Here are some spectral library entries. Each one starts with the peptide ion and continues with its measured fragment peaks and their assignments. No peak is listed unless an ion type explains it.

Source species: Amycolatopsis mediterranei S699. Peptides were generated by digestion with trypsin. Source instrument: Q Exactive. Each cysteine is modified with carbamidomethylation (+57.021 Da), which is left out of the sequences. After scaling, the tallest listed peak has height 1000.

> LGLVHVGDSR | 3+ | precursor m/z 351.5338
mass:86.097 | RelativeIntensity:1000 | label:imm L/I; mass:110.071 | RelativeIntensity:206 | label:imm H; mass:143.118 | RelativeIntensity:51 | label:a2; mass:171.113 | RelativeIntensity:163 | label:b2;
mass:175.119 | RelativeIntensity:53 | label:y1; mass:237.135 | RelativeIntensity:77 | label:internal-VH; mass:262.151 | RelativeIntensity:440 | label:y2; mass:270.179 | RelativeIntensity:69 | label:internal-GLV;
mass:335.667 | RelativeIntensity:281 | label:y6²⁺; mass:434.197 | RelativeIntensity:94 | label:y4; mass:470.256 | RelativeIntensity:70 | label:y9²⁺; mass:533.268 | RelativeIntensity:199 | label:y5;
mass:670.326 | RelativeIntensity:201 | label:y6
How sure: 99%

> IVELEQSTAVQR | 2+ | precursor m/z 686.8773
mass:101.071 | RelativeIntensity:108 | label:imm Q; mass:175.120 | RelativeIntensity:178 | label:y1; mass:185.165 | RelativeIntensity:1000 | label:a2; mass:213.159 | RelativeIntensity:706 | label:b2;
mass:229.119 | RelativeIntensity:167 | label:internal-VE; mass:342.201 | RelativeIntensity:462 | label:b3; mass:473.283 | RelativeIntensity:147 | label:y4; mass:661.360 | RelativeIntensity:479 | label:y6;
mass:789.416 | RelativeIntensity:597 | label:y7; mass:918.454 | RelativeIntensity:746 | label:y8; mass:1031.543 | RelativeIntensity:564 | label:y9; mass:1143.575 | RelativeIntensity:133 | label:y10-NH3;
mass:1160.589 | RelativeIntensity:633 | label:y10
How sure: 99%

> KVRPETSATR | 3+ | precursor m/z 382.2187
mass:84.081 | RelativeIntensity:1000 | label:imm K-NH3; mass:175.119 | RelativeIntensity:202 | label:y1; mass:347.204 | RelativeIntensity:55 | label:y3; mass:376.543 | RelativeIntensity:216 | label:parent-NH3³⁺;
mass:434.235 | RelativeIntensity:139 | label:y4; mass:459.245 | RelativeIntensity:103 | label:y8²⁺; mass:508.778 | RelativeIntensity:936 | label:y9²⁺; mass:535.279 | RelativeIntensity:35 | label:y5;
mass:761.375 | RelativeIntensity:98 | label:y7
How sure: 99%

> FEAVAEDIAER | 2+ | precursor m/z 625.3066
mass:120.080 | RelativeIntensity:1000 | label:imm F; mass:175.118 | RelativeIntensity:209 | label:y1; mass:249.122 | RelativeIntensity:936 | label:a2; mass:277.118 | RelativeIntensity:982 | label:b2;
mass:348.156 | RelativeIntensity:477 | label:b3; mass:488.282 | RelativeIntensity:154 | label:y4; mass:603.309 | RelativeIntensity:144 | label:y5; mass:732.345 | RelativeIntensity:161 | label:y6;
mass:803.398 | RelativeIntensity:623 | label:y7; mass:902.464 | RelativeIntensity:190 | label:y8; mass:973.491 | RelativeIntensity:363 | label:y9
How sure: 99%